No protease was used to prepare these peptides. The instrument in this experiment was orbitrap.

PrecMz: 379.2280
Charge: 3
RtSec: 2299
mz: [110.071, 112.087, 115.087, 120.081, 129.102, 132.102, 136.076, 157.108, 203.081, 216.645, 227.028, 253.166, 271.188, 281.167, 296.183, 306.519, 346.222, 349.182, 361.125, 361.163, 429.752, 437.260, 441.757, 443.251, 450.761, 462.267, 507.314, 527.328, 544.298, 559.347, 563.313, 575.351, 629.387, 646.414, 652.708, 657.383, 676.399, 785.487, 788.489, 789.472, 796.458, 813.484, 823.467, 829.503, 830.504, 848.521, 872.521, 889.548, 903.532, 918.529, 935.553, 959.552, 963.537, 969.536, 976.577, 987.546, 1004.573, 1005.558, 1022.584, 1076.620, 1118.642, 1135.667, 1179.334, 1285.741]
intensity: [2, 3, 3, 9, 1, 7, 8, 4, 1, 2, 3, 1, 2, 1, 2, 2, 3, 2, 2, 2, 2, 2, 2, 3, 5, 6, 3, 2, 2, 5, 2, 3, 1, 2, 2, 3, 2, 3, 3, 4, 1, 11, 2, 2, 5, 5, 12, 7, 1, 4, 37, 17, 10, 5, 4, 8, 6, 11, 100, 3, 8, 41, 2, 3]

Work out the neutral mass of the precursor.
1134.662 Da, from (m/z − 1.00728) × 3.

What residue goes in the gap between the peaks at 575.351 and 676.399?
It works out to 101.048, which fits threonine (T) (residue mass 101.048).

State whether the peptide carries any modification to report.
No reportable modification.

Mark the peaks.
y_1	132.102
y_4	462.267
y_5	575.351
y_6	676.399
y_7	823.467
b_2 2+	157.108
b_4 2+	281.167
b_6	830.504
b_8	1004.573
b_2-NH3	296.183
b_3-NH3	443.251
b_4-NH3	544.298
b_5-NH3	657.383
b_6-NH3	813.484
b_7-NH3 2+	450.761
b_8-NH3	987.546
a_8	976.577
p	1135.667
immonium R-NH3	112.087
immonium F	120.081

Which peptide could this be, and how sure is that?
RRFTLRSSL [99%]

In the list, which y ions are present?
y1, y4, y5, y6 and y7.

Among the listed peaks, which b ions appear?
b2, b4, b6 and b8.

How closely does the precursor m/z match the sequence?
Error 0.0 ppm vs. calculated m/z 379.2280.